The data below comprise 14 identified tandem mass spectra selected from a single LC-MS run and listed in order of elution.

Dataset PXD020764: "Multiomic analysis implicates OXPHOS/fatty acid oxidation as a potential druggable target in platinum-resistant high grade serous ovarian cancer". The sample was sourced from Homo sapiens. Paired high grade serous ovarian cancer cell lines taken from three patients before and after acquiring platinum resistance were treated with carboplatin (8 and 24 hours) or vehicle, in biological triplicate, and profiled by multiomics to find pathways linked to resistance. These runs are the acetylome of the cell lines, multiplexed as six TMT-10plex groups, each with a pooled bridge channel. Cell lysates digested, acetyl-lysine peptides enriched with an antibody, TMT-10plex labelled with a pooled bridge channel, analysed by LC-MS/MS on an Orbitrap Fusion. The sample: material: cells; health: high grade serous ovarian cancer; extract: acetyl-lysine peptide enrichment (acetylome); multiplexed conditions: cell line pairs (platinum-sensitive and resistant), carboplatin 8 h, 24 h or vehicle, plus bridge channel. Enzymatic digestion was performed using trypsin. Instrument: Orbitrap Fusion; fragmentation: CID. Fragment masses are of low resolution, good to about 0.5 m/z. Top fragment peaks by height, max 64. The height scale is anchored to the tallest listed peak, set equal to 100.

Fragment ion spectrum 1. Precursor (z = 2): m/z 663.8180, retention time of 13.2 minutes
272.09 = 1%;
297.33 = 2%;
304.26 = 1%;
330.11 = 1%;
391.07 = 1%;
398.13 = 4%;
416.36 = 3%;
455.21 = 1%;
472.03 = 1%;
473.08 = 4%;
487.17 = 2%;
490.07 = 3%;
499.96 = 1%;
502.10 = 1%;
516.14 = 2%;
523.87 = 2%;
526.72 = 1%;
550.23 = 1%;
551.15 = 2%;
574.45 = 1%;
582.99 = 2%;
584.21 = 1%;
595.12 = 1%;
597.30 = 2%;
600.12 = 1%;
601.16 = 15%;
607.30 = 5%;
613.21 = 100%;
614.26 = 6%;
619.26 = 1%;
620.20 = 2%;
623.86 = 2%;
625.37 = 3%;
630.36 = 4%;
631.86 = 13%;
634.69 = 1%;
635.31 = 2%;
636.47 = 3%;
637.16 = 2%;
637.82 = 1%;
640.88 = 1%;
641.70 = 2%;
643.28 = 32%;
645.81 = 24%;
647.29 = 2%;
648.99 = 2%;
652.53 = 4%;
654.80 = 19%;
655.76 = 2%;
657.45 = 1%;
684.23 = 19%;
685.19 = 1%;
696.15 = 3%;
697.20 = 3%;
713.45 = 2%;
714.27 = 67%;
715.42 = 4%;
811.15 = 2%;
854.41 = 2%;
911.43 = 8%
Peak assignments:
mz,ion
613.21,y5
714.27,b7
643.28,b6
654.80,parent-H2O++
684.23,y6
911.43,y8
614.26,y5 isotope
607.30,y11++
473.08,b5
398.13,b4-H2O
715.42,b7 isotope
625.37,b6-H2O
854.41,y7
685.19,y6 isotope
Sequence: (ac)-ANSTGK(ac)APPDER
Probability: 99%
Theoretical neutral mass: 1325.6212 Da | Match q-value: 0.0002 | Source protein: AT-rich interactive domain-containing protein 2 (ARID2, Q68CP9)

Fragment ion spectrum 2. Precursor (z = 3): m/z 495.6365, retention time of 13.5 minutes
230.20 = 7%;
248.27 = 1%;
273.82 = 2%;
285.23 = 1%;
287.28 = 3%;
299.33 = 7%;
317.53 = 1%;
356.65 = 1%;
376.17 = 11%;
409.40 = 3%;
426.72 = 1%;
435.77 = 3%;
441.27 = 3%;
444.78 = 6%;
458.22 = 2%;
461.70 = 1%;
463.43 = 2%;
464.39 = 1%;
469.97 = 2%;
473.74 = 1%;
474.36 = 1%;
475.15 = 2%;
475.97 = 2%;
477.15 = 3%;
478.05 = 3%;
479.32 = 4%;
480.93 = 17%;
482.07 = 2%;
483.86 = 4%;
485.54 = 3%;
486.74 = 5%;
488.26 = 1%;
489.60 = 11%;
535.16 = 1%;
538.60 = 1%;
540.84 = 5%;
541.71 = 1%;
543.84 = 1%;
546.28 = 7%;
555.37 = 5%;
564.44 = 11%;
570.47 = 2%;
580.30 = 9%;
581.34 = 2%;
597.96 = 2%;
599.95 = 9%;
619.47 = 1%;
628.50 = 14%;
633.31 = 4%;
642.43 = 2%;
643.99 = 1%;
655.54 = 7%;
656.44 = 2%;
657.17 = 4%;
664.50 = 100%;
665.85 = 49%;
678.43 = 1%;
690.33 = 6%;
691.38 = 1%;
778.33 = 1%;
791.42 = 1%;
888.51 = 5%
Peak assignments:
mz,ion
489.60,parent-H2O+++
376.17,y1
580.30,b4-NH3
599.95,y9++
546.28,y2
444.78,y6++
690.33,y4
888.51,y6
555.37,b9++
633.31,y3
441.27,b3
581.34,b4-NH3 isotope
691.38,y4 isotope
Sequence: (tmt)-GPGRPTGSK(ac)K(tmt)
Probability: 99%
Theoretical neutral mass: 1483.8877 Da | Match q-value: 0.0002 | Source protein: High mobility group protein B2 (HMGB2, P26583)

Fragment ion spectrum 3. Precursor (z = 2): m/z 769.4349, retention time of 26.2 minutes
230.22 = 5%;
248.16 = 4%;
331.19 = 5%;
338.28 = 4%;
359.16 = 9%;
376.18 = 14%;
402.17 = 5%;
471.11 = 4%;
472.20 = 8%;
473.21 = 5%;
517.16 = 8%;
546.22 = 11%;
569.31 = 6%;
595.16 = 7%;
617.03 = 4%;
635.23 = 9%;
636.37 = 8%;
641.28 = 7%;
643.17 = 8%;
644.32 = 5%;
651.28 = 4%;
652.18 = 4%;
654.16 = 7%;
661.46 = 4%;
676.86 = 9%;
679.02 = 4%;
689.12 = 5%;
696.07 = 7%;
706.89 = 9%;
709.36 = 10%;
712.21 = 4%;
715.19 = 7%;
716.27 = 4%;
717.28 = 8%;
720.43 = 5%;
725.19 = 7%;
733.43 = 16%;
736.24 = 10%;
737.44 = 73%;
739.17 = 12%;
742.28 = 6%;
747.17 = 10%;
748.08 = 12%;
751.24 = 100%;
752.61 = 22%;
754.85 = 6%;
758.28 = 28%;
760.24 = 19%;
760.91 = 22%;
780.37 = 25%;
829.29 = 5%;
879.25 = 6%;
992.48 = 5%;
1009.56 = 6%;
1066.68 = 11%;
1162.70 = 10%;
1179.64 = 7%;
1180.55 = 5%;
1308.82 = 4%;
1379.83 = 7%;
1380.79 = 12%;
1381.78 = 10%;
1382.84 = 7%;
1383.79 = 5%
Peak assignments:
mz,ion
758.28,b5
780.37,y4
760.24,parent-H2O++
376.18,y1
546.22,y2
1066.68,y7
709.36,y3
359.16,b1
472.20,b2
643.17,b4
1179.64,y8
1009.56,y6
1180.55,y8 isotope
331.19,a1
829.29,b6
Sequence: (tmt)-ELGNDAYK(ac)K(tmt)
Probability: 99%
Theoretical neutral mass: 1536.8554 Da | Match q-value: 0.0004 | Source protein: Stress-induced-phosphoprotein 1 (STIP1, P31948)

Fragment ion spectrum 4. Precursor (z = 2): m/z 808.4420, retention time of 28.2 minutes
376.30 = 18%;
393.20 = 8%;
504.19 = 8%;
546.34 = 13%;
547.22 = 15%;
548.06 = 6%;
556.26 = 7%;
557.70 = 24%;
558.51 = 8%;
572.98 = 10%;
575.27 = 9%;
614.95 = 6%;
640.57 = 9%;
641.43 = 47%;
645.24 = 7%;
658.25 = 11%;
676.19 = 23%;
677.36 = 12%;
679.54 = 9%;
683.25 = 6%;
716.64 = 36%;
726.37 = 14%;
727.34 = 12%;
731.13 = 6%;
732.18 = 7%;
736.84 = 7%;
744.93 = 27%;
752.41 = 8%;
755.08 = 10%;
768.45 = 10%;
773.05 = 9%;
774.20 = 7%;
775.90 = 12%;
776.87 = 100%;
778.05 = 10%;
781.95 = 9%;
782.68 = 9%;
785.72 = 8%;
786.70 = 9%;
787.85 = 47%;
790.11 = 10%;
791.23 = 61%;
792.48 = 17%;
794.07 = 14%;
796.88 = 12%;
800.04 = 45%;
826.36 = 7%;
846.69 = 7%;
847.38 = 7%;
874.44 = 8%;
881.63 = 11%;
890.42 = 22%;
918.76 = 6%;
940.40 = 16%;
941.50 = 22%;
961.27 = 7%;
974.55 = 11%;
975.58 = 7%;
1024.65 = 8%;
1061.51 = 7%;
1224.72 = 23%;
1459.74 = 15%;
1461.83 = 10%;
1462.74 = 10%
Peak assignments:
mz,ion
791.23,y5
676.19,y4
890.42,y6
376.30,y1
940.40,b5
547.22,y3
726.37,b3
677.36,y4 isotope
658.25,y4-H2O
393.20,b1
556.26,b2
548.06,y3 isotope
Sequence: (tmt)-YYK(ac)VDENGK(tmt)
Probability: 99%
Theoretical neutral mass: 1614.8659 Da | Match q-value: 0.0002 | Source protein: Ubiquitin-ribosomal protein eS31 fusion protein (RPS27A, P62979)

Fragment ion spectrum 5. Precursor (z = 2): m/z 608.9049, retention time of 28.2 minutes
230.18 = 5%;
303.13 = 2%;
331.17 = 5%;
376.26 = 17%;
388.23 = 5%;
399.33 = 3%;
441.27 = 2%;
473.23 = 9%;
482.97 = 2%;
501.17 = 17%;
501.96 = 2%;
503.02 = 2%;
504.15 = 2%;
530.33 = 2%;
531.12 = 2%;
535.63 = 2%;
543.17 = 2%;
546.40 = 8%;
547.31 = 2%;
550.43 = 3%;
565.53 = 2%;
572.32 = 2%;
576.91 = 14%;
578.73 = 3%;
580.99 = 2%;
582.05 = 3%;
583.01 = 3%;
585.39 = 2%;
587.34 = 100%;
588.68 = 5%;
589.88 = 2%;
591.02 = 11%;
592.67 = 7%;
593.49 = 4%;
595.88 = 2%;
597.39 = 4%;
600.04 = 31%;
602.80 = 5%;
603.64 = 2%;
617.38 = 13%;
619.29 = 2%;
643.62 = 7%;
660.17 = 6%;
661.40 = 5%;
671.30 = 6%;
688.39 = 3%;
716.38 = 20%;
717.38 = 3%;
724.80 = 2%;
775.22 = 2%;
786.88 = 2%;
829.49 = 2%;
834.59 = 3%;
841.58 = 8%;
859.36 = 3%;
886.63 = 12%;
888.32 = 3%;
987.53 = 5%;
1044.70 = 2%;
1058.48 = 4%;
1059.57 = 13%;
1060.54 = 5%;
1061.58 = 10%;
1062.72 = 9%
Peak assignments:
mz,ion
600.04,parent-H2O++
716.38,y4
501.17,b3
376.26,y1
617.38,y3
886.63,y6
473.23,a3
841.58,b6
546.40,y2
671.30,b5
331.17,b1
388.23,b2
717.38,y4 isotope
829.49,y5
572.32,a4
547.31,y2 isotope
Sequence: (tmt)-TGIVAK(ac)K(tmt)
Probability: 99%
Theoretical neutral mass: 1215.7957 Da | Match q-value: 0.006 | Source protein: Telomerase RNA component interacting RNase (TRIR, Q9BQ61)

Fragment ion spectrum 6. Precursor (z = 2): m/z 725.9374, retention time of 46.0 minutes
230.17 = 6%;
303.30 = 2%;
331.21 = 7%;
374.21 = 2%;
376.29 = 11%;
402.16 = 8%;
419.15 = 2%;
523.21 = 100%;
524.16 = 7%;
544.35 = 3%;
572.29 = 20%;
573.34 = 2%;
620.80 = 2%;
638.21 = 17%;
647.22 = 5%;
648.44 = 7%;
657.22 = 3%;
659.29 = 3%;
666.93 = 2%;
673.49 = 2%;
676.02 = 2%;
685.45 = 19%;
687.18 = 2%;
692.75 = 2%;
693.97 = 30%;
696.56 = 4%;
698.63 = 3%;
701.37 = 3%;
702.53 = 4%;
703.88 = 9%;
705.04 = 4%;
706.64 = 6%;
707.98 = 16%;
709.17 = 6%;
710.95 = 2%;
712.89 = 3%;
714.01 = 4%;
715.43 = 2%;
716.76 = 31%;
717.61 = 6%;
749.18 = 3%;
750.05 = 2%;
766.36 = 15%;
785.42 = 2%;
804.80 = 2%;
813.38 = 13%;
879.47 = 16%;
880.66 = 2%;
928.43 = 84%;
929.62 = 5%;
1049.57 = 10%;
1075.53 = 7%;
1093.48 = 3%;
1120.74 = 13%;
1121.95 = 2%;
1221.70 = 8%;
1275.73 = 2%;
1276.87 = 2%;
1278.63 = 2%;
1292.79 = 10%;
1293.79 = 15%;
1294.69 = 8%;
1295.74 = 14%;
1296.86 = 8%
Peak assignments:
mz,ion
523.21,y2
928.43,b6
716.76,parent-H2O++
572.29,b3
685.45,b4
638.21,y3
879.47,y5
766.36,y4
1120.74,y7
813.38,b5
376.29,y1
1049.57,y6
402.16,b2
524.16,y2 isotope
1075.53,b7
331.21,b1
929.62,b6 isotope
544.35,a3
785.42,a5
303.30,a1
573.34,b3 isotope
374.21,a2
880.66,y5 isotope
Sequence: (tmt)-TAK(ac)LQDFK(tmt)
Probability: 99%
Theoretical neutral mass: 1449.8597 Da | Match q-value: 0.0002 | Source protein: Serine hydroxymethyltransferase, mitochondrial (SHMT2, P34897)

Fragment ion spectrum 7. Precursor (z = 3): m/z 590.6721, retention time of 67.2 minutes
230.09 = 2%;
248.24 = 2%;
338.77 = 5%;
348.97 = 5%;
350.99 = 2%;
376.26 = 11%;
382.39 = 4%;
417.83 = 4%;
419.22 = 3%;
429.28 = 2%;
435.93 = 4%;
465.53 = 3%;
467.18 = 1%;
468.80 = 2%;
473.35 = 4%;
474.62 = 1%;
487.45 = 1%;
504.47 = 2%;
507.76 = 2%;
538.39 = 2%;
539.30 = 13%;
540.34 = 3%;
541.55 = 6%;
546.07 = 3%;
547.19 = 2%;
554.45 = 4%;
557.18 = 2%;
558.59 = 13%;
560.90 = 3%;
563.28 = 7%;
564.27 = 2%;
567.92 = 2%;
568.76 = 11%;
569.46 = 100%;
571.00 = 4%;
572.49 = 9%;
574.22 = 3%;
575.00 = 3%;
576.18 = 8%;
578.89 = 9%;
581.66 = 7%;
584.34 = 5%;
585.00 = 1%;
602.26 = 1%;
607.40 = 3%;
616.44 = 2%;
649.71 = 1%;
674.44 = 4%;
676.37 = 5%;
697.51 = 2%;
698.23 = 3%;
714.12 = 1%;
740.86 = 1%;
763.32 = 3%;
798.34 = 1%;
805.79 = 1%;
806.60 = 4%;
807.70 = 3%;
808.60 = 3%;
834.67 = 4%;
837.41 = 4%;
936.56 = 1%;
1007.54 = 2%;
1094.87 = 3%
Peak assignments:
mz,ion
539.30,y2
376.26,y1
338.77,y3++
676.37,y3
837.41,b5
674.44,b4
417.83,y5++
540.34,y2 isotope
763.32,y4
419.22,b5++
616.44,b9++
1007.54,b7
468.80,b6++
936.56,b6
Sequence: (tmt)-LM(ox)ALYVASHYK(tmt)
Probability: 99%
Theoretical neutral mass: 1768.9952 Da | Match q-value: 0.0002 | Source protein: RNA cytidine acetyltransferase (NAT10, Q9H0A0)

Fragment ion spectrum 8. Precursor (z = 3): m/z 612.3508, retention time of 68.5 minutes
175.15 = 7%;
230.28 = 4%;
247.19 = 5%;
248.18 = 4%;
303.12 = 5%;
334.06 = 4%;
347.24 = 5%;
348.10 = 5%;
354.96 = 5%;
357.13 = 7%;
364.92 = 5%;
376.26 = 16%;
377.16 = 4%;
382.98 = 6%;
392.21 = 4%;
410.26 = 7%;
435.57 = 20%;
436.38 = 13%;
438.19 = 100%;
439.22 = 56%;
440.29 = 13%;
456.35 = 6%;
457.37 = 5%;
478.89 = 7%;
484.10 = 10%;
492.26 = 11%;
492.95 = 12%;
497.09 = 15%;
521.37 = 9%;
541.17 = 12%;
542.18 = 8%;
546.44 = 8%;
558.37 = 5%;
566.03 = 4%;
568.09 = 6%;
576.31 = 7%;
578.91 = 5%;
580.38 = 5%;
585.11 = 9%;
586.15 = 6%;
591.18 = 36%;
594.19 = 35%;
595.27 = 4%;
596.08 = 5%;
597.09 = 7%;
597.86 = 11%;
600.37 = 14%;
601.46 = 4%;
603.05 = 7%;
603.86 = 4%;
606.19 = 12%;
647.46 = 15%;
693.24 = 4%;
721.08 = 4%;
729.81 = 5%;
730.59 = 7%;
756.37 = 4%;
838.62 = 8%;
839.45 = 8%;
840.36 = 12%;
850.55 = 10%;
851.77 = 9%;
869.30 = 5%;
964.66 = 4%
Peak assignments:
mz,ion
435.57,b6++
376.26,y1
484.10,y6++
546.44,y2
478.89,b7++
597.09,y8++
756.37,b5
377.16,y1 isotope
Sequence: (tmt)-EIGNIISDAM(ox)K(ac)K(tmt)
Probability: 90%
Theoretical neutral mass: 1834.0276 Da | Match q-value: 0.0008 | Source protein: 60 kDa heat shock protein, mitochondrial (HSPD1, P10809)

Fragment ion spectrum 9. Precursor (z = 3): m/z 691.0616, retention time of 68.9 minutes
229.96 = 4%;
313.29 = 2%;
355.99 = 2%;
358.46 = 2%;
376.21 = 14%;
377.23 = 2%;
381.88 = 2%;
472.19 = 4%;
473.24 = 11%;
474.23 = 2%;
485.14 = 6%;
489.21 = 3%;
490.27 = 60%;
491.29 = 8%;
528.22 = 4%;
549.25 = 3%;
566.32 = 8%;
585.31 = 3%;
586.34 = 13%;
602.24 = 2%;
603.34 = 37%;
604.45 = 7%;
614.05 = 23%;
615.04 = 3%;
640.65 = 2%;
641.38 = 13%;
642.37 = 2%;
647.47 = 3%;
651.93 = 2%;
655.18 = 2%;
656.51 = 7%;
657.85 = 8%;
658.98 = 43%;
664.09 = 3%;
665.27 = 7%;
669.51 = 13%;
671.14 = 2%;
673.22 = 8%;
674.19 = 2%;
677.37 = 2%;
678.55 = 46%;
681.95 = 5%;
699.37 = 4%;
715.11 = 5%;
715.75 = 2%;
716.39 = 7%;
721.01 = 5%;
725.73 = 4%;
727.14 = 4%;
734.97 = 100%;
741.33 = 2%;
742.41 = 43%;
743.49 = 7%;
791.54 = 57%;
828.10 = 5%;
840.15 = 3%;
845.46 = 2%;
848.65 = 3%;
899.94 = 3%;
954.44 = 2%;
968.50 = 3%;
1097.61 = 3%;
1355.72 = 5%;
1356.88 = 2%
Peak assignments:
mz,ion
734.97,b11++
490.27,y2
791.54,b12++
678.55,b10++
742.41,b5
603.34,y3
614.05,b9++
376.21,y1
586.34,y3-NH3
641.38,b4
669.51,b10-H2O++
473.24,y2-NH3
491.29,y2 isotope
566.32,y12-H2O+++ or y12-NH3+++
604.45,y3 isotope
665.27,y9++
716.39,y4
743.49,b5 isotope
1355.72,b10
528.22,b3
699.37,y4-NH3
585.31,y3-H2O
968.50,b7
1097.61,b8
549.25,b8++
642.37,b4 isotope
715.75,y10++
1356.88,b10 isotope
377.23,y1 isotope
845.46,y5
474.23,y2-NH3 isotope
Sequence: (tmt)-GAK(ac)LTPEEEEILNK(tmt)
Probability: 99%
Theoretical neutral mass: 2070.1614 Da | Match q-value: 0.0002 | Source protein: Small ribosomal subunit protein eS8 (RPS8, P62241)

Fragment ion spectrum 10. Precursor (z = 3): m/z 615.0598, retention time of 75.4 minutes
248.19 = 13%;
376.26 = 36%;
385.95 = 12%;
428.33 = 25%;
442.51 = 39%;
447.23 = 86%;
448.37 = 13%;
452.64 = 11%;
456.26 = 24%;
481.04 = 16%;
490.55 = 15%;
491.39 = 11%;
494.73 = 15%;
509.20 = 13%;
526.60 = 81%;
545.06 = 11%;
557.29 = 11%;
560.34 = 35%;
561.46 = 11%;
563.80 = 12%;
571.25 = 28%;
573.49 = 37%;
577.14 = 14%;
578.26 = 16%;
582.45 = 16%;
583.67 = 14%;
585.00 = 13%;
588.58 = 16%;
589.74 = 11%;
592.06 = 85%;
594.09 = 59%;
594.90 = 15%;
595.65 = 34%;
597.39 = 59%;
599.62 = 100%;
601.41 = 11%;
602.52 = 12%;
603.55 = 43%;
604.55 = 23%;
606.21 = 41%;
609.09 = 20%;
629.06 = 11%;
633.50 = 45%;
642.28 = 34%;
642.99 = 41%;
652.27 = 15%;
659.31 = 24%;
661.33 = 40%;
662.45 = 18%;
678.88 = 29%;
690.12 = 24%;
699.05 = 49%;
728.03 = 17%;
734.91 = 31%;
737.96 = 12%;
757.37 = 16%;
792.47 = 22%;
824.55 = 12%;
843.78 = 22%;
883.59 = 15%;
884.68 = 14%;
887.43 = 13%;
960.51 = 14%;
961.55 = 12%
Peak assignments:
mz,ion
447.23,y2
592.06,b8++
526.60,b7++
699.05,b10++
633.50,b9-H2O++
661.33,y4
442.51,b5++
376.26,y1
560.34,y3
642.28,b9++
734.91,b11++
678.88,y10++
792.47,y5
609.09,parent-H2O+++
662.45,y4 isotope
883.59,b5
960.51,y7
448.37,y2 isotope
561.46,y3 isotope
Sequence: (tmt)-RTLK(ac)IPAMTIAK(tmt)
Probability: 99%
Theoretical neutral mass: 1842.1531 Da | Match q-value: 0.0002 | Source protein: 60 kDa heat shock protein, mitochondrial (HSPD1, P10809)

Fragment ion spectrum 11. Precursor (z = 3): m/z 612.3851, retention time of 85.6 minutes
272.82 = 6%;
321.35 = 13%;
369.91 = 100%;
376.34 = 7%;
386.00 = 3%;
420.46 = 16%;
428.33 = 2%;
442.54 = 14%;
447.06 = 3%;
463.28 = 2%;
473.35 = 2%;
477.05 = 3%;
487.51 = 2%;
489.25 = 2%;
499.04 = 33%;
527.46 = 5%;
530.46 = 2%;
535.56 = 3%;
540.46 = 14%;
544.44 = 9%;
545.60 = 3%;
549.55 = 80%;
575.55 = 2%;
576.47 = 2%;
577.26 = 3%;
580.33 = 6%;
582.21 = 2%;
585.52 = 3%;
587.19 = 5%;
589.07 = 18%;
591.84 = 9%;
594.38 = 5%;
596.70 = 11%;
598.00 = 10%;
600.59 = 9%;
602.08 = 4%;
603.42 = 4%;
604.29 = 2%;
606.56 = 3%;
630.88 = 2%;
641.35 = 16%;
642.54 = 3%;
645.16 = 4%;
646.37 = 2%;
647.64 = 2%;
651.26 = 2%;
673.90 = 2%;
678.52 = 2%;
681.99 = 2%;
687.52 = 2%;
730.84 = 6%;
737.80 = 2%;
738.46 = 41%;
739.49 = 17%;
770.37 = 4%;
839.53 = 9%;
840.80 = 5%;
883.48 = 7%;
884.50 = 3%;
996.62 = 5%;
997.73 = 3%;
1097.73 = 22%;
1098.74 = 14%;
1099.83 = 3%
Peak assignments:
mz,ion
369.91,y5++
549.55,b8++
738.46,y5
499.04,b7++
1097.73,b8
589.07,b9-H2O++
739.49,y5 isotope
420.46,y6++
641.35,y4
442.54,b6++
540.46,b8-H2O++
1098.74,b8 isotope
321.35,y4++
598.00,b9++
544.44,y3
839.53,y6
376.34,y1
883.48,b6
272.82,y3++
996.62,b7
770.37,b5
997.73,b7 isotope
642.54,y4 isotope
884.50,b6 isotope
545.60,y3 isotope
477.05,y7++
Sequence: (tmt)-GK(ac)LEAIITPPPAK(tmt)
Probability: 99%
Theoretical neutral mass: 1834.1334 Da | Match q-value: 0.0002 | Source protein: Core histone macro-H2A.1 (MACROH2A1, O75367)

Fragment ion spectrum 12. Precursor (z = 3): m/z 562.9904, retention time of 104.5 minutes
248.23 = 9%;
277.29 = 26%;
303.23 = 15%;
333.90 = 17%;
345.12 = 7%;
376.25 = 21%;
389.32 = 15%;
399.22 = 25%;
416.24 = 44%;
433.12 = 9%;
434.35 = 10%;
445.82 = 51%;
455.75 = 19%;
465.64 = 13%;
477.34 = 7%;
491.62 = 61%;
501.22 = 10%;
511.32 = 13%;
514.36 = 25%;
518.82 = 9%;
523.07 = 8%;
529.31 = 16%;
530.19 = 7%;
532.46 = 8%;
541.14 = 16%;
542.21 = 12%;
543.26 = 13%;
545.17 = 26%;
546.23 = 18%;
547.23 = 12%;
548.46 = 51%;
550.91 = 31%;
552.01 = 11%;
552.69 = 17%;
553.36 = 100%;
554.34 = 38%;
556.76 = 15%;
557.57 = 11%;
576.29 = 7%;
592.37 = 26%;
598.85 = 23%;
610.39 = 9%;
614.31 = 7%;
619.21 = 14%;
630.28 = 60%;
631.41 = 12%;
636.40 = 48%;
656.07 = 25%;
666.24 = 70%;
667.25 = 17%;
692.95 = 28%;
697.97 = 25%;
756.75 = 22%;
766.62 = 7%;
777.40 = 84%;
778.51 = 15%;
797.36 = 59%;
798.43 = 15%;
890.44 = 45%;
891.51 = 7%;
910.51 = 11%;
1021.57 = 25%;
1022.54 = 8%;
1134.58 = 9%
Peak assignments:
mz,ion
553.36,y4
777.40,b5
666.24,y5
630.28,b4
797.36,y6
445.82,b6++
636.40,b9++
890.44,b6
416.24,y3
554.34,y4 isotope
692.95,b10++
277.29,y4++
1021.57,b7
399.22,y6++ or y3-NH3
756.75,b11++
455.75,y7++
667.25,y5 isotope
333.90,y5++
529.31,y8++
778.51,b5 isotope
798.43,y6 isotope
303.23,y2
511.32,b7++
631.41,b4 isotope
910.51,y7
1134.58,b8
1022.54,b7 isotope
345.12,b1
891.51,b6 isotope
Sequence: (tmt)-DTLAFLMIHLQR
Probability: 99%
Theoretical neutral mass: 1685.9490 Da | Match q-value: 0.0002 | Source protein: Rac GTPase-activating protein 1 (RACGAP1, Q9H0H5)

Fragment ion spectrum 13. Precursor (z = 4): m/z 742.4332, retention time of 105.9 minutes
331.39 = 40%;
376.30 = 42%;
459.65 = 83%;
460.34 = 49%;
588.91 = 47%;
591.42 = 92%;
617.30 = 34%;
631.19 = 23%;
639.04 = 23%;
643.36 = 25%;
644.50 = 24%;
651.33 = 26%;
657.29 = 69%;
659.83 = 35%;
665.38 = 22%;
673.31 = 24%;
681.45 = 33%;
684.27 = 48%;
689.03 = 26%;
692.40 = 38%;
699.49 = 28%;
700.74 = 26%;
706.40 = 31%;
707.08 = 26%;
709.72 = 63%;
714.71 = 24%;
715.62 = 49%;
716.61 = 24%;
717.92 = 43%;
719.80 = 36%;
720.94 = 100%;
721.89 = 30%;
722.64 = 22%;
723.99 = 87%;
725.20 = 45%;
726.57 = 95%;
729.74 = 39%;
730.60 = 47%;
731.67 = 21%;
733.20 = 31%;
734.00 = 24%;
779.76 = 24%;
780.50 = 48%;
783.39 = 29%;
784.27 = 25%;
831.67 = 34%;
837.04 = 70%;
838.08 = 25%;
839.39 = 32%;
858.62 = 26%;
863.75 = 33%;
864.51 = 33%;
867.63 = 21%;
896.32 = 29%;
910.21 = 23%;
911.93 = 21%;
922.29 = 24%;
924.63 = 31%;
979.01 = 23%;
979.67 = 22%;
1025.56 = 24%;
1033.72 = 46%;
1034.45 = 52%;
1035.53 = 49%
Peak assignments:
mz,ion
837.04,y10++
376.30,y1
896.32,b14++
707.08,y8++
922.29,y12++
979.01,y13++
639.04,b10-H2O++
Sequence: (tmt)-AVFYNSVNGIIFVHDLTNK(tmt)K(tmt)
Probability: 99%
Theoretical neutral mass: 2965.6998 Da | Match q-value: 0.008 | Source protein: Rab-like protein 3 (RABL3, Q5HYI8)

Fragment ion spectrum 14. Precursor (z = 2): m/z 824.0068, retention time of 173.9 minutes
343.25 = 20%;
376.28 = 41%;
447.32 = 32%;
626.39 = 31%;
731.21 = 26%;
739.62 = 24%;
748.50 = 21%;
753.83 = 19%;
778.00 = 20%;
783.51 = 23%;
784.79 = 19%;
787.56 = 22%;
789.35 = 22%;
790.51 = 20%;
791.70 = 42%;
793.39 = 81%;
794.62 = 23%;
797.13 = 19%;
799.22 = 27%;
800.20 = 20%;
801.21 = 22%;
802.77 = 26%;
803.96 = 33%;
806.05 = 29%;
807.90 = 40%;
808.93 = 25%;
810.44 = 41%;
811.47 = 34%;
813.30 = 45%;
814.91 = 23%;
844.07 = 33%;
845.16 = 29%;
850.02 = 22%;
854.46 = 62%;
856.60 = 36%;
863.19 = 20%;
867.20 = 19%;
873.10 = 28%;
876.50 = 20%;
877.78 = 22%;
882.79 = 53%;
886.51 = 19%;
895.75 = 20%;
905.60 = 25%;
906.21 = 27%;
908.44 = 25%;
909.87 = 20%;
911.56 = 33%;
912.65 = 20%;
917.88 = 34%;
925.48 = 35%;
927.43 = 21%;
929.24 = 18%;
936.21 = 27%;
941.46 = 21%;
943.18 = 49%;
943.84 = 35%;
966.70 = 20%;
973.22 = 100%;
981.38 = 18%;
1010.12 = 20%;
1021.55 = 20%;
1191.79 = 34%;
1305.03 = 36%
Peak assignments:
mz,ion
793.39,y6
854.46,b6
925.48,b7
1191.79,y10
626.39,b4
908.44,y7
739.62,b5
814.91,parent-H2O++
343.25,b1
1021.55,y8
Sequence: (tmt)-ILGLLDAYLK(ac)TR
Probability: 99%
Theoretical neutral mass: 1645.9970 Da | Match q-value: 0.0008 | Source protein: Elongation factor 1-gamma (EEF1G, P26641)